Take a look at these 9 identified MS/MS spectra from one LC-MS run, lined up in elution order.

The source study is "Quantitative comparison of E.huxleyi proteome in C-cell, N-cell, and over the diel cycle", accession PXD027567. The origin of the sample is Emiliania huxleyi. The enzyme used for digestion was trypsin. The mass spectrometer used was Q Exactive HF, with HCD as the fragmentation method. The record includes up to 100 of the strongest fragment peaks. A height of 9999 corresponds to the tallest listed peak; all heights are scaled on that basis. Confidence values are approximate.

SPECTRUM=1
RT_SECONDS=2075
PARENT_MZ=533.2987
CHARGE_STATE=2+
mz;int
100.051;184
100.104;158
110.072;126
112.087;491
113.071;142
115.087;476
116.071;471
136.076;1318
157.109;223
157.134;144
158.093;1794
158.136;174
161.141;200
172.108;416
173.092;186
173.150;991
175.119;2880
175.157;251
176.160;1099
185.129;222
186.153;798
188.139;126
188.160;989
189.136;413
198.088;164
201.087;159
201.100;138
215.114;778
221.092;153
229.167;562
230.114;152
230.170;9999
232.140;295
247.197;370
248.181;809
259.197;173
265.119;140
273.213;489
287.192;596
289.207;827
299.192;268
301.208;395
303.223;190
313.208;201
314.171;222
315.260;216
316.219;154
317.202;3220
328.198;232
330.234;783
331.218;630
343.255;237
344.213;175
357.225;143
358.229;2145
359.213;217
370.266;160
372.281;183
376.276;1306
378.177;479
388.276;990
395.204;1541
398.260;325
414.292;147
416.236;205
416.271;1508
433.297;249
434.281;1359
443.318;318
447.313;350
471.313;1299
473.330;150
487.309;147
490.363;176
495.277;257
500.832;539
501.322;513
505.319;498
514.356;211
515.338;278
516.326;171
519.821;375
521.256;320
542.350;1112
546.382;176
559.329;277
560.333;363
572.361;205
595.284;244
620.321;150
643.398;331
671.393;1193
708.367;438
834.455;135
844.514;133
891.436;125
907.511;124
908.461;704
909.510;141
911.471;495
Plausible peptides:
- [TMT6plex]-QLAEYGR	secure
Molecular formula: C44[13C]4H77N12[15N]O14
Fragment annotation:
- whole tag, 230.170
- y1, 175.119
- b1, 358.229
- y1-NH3, 158.093
- y3, 395.204
- immonium Y, 136.076
- b2, 471.313
- b4, 671.393
- b3, 542.350
- a1, 330.234
- y2-NH3, 215.114
- immonium R-NH3, 112.087
- y3-NH3, 378.177
- y6, 708.367
- a4, 643.398
- a2, 443.318
- y2, 232.140
- y5, 595.284
- y1-H2O, 157.109
- internal LAE, 314.171
- a3, 514.356
- b5, 834.455

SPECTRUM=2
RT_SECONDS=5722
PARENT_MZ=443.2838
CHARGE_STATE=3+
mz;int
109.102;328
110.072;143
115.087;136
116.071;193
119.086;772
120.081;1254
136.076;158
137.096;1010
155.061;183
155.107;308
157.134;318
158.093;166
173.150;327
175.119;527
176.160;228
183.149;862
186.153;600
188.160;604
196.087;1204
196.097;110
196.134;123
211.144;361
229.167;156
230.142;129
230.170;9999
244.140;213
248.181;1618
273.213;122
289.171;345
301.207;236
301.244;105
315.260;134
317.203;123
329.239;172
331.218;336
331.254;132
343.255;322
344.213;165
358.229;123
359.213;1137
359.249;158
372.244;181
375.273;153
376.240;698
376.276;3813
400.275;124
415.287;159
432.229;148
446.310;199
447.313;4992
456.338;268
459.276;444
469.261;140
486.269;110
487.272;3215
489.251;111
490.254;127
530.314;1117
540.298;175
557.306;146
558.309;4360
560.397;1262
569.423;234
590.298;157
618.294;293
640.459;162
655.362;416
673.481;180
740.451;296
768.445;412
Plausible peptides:
- [TMT6plex]-EQAPLLAK[TMT6plex]	secure
Molecular formula: C55[13C]8H108N12[15N]2O16; Taxon: Emiliania huxleyi
Fragment annotation:
- whole tag, 230.170
- y2, 447.313
- b3, 558.309
- y1, 376.276
- b2, 487.272
- y3, 560.397
- b1, 359.213
- a3, 530.314
- internal PL-CO, 183.149
- a2, 459.276
- b4, 655.362
- b5, 768.445
- internal PL, 211.144
- a1, 331.218
- a5, 740.451
- y4, 673.481
- b3-H2O, 540.298
- y1-NH3, 359.249
- b2-H2O, 469.261

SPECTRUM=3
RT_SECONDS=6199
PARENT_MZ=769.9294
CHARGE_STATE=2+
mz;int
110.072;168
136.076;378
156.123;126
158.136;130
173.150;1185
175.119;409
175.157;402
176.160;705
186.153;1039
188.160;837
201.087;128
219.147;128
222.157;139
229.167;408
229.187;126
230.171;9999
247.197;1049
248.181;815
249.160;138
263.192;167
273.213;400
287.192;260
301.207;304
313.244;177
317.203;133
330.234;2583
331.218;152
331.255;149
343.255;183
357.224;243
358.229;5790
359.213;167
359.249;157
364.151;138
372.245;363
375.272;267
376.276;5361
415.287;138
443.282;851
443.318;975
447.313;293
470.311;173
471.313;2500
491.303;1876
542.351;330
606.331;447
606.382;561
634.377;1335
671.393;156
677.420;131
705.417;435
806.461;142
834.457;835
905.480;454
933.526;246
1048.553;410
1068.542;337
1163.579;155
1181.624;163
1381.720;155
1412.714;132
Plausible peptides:
- [TMT6plex]-QLYAEVDDK[TMT6plex]	secure
Molecular formula: C63[13C]8H113N13[15N]2O22
Fragment annotation:
- whole tag, 230.171
- b1, 358.229
- y1, 376.276
- a1, 330.234
- b2, 471.313
- y2, 491.303
- b3, 634.377
- a2, 443.318
- b5, 834.457
- a3, 606.382
- y6, 905.480
- y3, 606.331
- b4, 705.417
- b7, 1048.553
- immonium Y, 136.076
- y7, 1068.542
- b6, 933.526
- y8, 1181.624
- y1-NH3, 359.249
- b8, 1163.579
- a5, 806.461
- internal YAE, 364.151
- a4, 677.420
- internal AE, 201.087

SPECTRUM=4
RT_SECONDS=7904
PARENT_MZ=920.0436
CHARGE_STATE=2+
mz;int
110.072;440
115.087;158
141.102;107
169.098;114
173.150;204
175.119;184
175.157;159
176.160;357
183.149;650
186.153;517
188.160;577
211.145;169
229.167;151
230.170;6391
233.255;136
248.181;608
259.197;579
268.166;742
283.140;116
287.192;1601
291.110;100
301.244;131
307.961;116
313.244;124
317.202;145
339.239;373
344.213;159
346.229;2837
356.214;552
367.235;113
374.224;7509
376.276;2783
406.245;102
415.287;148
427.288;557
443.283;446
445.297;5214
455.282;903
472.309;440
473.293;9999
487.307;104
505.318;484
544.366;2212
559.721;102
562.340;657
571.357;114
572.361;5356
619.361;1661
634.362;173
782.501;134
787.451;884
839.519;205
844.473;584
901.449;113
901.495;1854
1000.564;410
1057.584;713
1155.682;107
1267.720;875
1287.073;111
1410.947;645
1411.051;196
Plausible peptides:
- [TMT6plex]-GSVVPLGVGGPAGGEK[TMT6plex]	secure
Molecular formula: C76[13C]8H141N19[15N]2O24
Fragment annotation:
- b3, 473.293
- b2, 374.224
- whole tag, 230.170
- b4, 572.361
- a3, 445.297
- a2, 346.229
- y1, 376.276
- a4, 544.366
- y8, 901.495
- y4, 619.361
- b1, 287.192
- b3-H2O, 455.282
- y6, 787.451
- y12, 1267.720
- internal PLG, 268.166
- y10, 1057.584
- y3, 562.340
- internal PL-CO, 183.149
- y7, 844.473
- a1, 259.197
- b2-H2O, 356.214
- y2, 505.318
- y9, 1000.564
- b7, 839.519
- y12++, 634.362
- internal PL, 211.145
- b6, 782.501
- internal GGPA, 283.140
- internal PA, 169.098
- internal VPLG, 367.235
- internal PA-CO, 141.102
- y2-H2O, 487.307

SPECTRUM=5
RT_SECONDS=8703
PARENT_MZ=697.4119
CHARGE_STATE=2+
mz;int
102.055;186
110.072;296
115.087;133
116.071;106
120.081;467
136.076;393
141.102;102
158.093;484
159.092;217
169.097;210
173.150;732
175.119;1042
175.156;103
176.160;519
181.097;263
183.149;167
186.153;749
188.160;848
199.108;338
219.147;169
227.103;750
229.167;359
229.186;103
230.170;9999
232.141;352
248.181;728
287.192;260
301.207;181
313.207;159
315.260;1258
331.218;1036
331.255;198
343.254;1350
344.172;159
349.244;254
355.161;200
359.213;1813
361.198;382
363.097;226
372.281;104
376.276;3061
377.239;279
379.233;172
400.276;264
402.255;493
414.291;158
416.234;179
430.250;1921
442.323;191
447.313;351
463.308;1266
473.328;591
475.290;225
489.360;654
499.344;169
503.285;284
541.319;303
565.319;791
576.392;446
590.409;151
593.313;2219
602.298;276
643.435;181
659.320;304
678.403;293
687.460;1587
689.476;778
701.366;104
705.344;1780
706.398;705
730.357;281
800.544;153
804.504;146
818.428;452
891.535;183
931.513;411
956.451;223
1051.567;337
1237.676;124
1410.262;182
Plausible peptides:
- [TMT6plex]-LC[Carbamidomethyl]SDLLSK[TMT6plex]	secure
Molecular formula: C55[13C]8H110N12[15N]2O18S
Fragment annotation:
- whole tag, 230.170
- y1, 376.276
- b4, 705.344
- b1, 343.254
- y2, 463.308
- a1, 315.260
- y4, 689.476
- b5, 818.428
- y3, 576.392
- b6, 931.513
- y7, 1051.567
- b2, 503.285
- internal C[Carbamidomethyl]SD, 363.097
- a2, 475.290
- y6, 891.535
- y5, 804.504

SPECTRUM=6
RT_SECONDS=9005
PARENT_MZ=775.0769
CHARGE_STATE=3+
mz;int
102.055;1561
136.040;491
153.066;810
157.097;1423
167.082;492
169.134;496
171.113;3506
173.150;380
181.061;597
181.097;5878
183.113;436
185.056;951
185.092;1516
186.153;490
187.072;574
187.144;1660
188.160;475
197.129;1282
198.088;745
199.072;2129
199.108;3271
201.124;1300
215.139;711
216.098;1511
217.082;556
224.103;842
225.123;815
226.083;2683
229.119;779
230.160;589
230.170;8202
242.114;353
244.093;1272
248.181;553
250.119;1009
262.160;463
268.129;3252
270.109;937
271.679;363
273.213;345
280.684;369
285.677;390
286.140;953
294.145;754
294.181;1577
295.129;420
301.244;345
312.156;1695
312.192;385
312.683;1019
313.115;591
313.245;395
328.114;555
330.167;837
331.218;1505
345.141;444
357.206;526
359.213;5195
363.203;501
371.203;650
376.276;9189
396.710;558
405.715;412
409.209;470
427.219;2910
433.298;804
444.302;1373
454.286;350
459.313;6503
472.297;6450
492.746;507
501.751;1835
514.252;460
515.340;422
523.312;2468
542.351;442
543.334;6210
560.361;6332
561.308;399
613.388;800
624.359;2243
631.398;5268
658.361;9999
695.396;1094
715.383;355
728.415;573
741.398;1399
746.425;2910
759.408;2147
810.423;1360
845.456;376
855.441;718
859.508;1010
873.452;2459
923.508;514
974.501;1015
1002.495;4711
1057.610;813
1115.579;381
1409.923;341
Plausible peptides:
- [TMT6plex]-EIADTNEISPTLDATM[Oxidation]K[TMT6plex]	secure
Molecular formula: C93[13C]8H169N21[15N]2O36S
Fragment annotation:
- b4, 658.361
- y1, 376.276
- whole tag, 230.170
- y2-CH4SO, 459.313
- b2, 472.297
- y3-CH4SO, 560.361
- b3, 543.334
- y4-CH4SO, 631.398
- b1, 359.213
- b7, 1002.495
- internal SPT-H2O, 268.129
- internal EISP, 427.219
- y5-CH4SO, 746.425
- y2, 523.312
- b6, 873.452
- y3, 624.359
- b5, 759.408
- internal EIS-H2O, 312.156
- internal PTL-H2O, 294.181
- immonium E, 102.055
- a1, 331.218
- b5-H2O, 741.398
- a2, 444.302
- y5, 810.423
- y4, 695.396
- y3++, 312.683
- y16-NH3++, 974.501
- y6-CH4SO, 859.508
- internal SPT, 286.140
- internal EIS, 330.167
- y8-CH4SO, 1057.610
- b6-H2O, 855.441
- y2-CH4SO++, 230.160
- y5-H2O++, 396.710
- y6, 923.508
- y2++, 262.160
- internal TNE, 345.141
- a3, 515.340
- y5++, 405.715
- y8++, 561.308
- internal PTL, 312.192
- b8, 1115.579
- a6, 845.456
- y3-CH4SO++, 280.684
- b2-H2O, 454.286

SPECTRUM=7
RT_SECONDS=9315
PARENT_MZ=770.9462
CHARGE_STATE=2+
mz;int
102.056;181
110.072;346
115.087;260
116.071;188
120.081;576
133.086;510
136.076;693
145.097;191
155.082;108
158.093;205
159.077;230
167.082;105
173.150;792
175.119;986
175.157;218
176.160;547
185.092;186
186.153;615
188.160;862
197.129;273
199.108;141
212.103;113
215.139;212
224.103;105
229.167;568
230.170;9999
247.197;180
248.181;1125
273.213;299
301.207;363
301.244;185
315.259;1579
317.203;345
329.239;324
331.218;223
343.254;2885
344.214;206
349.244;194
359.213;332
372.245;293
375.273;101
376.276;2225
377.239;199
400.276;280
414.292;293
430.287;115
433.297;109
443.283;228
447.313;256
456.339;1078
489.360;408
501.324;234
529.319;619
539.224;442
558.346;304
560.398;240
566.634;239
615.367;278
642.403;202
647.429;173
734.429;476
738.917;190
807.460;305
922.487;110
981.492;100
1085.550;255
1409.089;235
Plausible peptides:
- [TMT6plex]-LLYDC[Carbamidomethyl]SALK[TMT6plex]	secure
Molecular formula: C64[13C]8H119N13[15N]2O19S
Fragment annotation:
- whole tag, 230.170
- b1, 343.254
- y1, 376.276
- a1, 315.259
- b2, 456.339
- immonium Y, 136.076
- b4, 734.429
- y2, 489.360
- y5, 807.460
- y7, 1085.550
- y3, 560.398
- y4, 647.429
- y6, 922.487
- b6, 981.492

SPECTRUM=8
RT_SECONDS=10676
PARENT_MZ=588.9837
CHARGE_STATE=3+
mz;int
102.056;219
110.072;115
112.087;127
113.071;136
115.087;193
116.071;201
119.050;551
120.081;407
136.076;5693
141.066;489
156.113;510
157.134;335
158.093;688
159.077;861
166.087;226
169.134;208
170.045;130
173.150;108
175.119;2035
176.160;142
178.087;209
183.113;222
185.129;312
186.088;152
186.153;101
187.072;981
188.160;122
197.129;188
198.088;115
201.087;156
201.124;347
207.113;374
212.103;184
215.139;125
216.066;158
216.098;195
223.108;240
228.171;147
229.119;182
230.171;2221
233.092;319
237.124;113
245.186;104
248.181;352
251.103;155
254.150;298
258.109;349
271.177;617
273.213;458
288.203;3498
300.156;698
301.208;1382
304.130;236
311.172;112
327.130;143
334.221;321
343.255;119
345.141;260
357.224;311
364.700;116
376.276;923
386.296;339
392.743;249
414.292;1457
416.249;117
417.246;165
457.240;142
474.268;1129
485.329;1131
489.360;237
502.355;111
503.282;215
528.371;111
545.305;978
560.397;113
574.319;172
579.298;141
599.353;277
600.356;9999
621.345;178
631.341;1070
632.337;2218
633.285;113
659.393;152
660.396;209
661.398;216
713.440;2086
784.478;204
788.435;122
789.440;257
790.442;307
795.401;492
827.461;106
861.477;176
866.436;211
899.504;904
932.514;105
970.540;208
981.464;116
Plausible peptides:
- [TMT6plex]-AIADLADAYSAGEIR	secure
Molecular formula: C74[13C]4H126N19[15N]O26; Taxon: Emiliania huxleyi
Fragment annotation:
- b4, 600.356
- immonium Y, 136.076
- y2, 288.203
- whole tag, 230.171
- y6, 632.337
- b5, 713.440
- y1, 175.119
- b2, 414.292
- b1, 301.208
- b3, 485.329
- y4, 474.268
- internal AD, 187.072
- y5, 545.305
- b7, 899.504
- internal SA, 159.077
- internal IAD, 300.156
- y1-NH3, 158.093
- y2-NH3, 271.177
- y7, 795.401
- internal SA-H2O, 141.066
- a1, 273.213
- internal ADA, 258.109
- internal DL-CO, 201.124
- a2, 386.296
- internal IA-CO, 157.134
- internal YS-H2O, 233.092
- internal IA, 185.129
- internal SAGE, 345.141
- internal YS-CO, 223.108
- immonium E, 102.056
- y8, 866.436
- b8, 970.540
- b6, 784.478
- internal SAG, 216.098
- internal DL, 229.119
- y3, 417.246
- internal YS, 251.103
- y4-NH3, 457.240
- immonium R-NH3, 112.087
- y9, 981.464
- internal SAG-H2O, 198.088

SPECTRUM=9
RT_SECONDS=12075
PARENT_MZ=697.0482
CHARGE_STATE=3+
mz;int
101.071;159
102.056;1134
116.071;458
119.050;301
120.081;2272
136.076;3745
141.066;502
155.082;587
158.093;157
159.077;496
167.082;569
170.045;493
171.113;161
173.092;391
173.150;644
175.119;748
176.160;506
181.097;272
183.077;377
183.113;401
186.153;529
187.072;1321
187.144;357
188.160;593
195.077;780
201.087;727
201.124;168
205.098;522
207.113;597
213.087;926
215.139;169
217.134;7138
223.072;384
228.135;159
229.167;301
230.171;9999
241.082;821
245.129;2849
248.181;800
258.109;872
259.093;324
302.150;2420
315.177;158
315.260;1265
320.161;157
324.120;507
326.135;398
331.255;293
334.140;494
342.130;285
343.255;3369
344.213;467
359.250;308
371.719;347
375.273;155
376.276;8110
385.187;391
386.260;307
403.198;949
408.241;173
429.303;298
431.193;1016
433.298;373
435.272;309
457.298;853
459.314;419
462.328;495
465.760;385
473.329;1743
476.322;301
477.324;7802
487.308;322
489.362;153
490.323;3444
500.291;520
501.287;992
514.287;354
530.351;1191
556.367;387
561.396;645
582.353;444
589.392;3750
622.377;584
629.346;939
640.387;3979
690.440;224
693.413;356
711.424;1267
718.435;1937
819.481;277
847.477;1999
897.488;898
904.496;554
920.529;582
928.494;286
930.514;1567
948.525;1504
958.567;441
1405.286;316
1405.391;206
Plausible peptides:
- [TMT6plex]-LFVEETPFGEAYTK[TMT6plex]	secure
Molecular formula: C93[13C]8H151N17[15N]2O28; Taxon: Emiliania huxleyi
Fragment annotation:
- whole tag, 230.171
- y1, 376.276
- y2, 477.324
- internal PF-CO, 217.134
- y3, 640.387
- b3, 589.392
- immonium Y, 136.076
- b2, 490.323
- b1, 343.255
- internal PF, 245.129
- internal PFG, 302.150
- immonium F, 120.081
- b5, 847.477
- b4, 718.435
- b6-H2O, 930.514
- b6, 948.525
- internal GE, 187.072
- y4, 711.424
- a1, 315.260
- immonium E, 102.056
- internal PFGE, 431.193
- internal TPFG, 403.198
- y6, 897.488
- internal GEA, 258.109
- internal EE-H2O, 241.082
- internal EA, 201.087
- a3, 561.396
- y3-H2O, 622.377
- a6, 920.529
- internal FG, 205.098
- internal GE-CO, 159.077
- a2, 462.328
- internal FGE, 334.140
- y2-H2O, 459.314
- internal EA-CO, 173.092
- internal EA-H2O, 183.077
- y4-H2O, 693.413
- internal EE, 259.093
- y1-NH3, 359.250
- a5, 819.481
- a4, 690.440